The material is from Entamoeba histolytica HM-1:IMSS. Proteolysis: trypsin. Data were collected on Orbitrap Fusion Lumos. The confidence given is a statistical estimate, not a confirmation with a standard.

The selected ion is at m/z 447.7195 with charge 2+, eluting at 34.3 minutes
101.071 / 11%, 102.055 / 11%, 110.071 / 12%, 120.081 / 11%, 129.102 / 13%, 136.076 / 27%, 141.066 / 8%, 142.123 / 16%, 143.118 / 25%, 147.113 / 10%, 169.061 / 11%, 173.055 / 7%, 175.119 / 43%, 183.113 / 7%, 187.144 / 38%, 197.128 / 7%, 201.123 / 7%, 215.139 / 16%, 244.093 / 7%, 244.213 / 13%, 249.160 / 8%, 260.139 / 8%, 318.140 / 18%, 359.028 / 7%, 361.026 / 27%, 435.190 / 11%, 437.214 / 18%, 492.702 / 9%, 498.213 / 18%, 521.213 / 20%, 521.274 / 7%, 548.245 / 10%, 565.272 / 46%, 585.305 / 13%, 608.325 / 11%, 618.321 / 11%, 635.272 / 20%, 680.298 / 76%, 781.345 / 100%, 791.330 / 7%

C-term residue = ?
Arginine (R)

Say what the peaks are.
175.119 is y1+ +R | 437.214 is y3+ +FD | 565.272 is y4+ +Q | 680.298 is y5+ +D | 781.345 is y6+ +T | 215.139 is b2+ +IT | 548.245 is y4-NH3+ | 197.128 is b2-H2O+ | 187.144 is a2+ | 244.093 is internal DQ | 101.071 is imm Q | 120.081 is imm F

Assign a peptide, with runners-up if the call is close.
ITDQFDR (99%)